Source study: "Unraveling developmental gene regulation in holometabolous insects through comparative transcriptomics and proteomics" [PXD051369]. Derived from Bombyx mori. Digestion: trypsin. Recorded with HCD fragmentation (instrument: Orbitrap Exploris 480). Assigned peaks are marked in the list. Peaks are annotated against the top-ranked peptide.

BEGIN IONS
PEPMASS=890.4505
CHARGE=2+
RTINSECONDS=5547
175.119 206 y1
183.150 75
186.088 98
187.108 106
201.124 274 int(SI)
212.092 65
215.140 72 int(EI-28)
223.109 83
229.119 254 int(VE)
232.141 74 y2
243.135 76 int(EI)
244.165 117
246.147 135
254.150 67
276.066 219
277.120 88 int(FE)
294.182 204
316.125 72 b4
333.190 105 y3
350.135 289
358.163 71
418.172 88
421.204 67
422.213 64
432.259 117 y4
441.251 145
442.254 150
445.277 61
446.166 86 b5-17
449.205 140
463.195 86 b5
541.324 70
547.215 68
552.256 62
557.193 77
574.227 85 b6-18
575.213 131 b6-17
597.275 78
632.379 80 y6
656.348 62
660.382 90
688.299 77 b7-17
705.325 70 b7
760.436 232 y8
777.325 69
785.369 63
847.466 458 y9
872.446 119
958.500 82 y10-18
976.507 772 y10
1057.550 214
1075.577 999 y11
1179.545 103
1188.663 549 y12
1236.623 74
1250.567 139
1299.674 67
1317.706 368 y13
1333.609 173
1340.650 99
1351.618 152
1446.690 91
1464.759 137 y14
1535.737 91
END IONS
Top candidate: GSGNFEIVESGASIVTGR (0.99)
Mods: none
Molecular formula: C75H122N22O28
Theoretical neutral mass: 1778.8799 Da
Bonds covered: 12 of 17
From protein: Fatty acid synthase (O01678)
Organism: Bombyx mori
Stretches of unproven order: G1-N4, G11-A12, S13-I14